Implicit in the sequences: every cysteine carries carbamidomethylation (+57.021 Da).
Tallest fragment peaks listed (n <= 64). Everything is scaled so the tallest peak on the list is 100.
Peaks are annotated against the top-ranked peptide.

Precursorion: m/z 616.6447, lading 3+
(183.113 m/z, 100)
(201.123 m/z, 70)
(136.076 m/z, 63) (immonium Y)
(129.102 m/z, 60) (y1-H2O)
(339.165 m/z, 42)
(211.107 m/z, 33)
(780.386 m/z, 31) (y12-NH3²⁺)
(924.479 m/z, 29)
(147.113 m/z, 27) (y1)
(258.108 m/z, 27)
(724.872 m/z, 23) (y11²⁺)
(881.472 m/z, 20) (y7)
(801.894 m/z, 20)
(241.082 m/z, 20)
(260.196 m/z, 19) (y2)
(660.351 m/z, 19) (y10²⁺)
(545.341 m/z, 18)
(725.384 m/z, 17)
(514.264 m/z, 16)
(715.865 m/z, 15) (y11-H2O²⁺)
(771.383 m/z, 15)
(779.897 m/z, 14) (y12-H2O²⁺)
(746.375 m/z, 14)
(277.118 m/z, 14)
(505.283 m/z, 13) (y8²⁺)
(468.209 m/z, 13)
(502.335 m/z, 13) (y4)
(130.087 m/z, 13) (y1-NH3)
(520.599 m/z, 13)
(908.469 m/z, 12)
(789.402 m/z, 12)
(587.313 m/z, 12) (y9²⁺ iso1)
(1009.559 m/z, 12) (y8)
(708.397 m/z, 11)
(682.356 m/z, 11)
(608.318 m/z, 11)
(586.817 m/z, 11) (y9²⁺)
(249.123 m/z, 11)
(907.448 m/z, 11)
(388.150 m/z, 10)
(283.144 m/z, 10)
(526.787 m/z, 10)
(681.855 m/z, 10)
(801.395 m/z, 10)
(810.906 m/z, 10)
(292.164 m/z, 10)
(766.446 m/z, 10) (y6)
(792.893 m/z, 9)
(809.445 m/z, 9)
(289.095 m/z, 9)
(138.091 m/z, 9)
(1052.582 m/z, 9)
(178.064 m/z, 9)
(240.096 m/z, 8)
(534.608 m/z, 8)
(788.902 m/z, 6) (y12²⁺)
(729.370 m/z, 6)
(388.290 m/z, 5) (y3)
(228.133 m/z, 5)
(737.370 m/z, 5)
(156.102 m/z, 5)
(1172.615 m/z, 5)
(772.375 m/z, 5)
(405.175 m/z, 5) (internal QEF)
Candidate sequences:
1. (carb)-EVQEFYKDTYNKLK 0.98
Modified residues: carbamylation on the N-terminus
Theoretical neutral mass: 1846.9101 Da
Backbone bonds with an ion: 11 of 13
Protein match: CD9 antigen (CD9, P21926)
Location: 120-133
Protein's organism: Homo sapiens
Measured neutral mass: 1846.912 Da
Order not fixed by the main ion series: E1-V2, T9-Y10

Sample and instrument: Biological source: Homo sapiens. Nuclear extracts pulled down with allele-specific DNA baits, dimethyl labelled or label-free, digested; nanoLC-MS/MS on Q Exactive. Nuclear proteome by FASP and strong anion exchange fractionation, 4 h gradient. Recorded for this sample: strain: LoVo. The sample was digested using trypsin. Spectra were acquired by HCD fragmentation.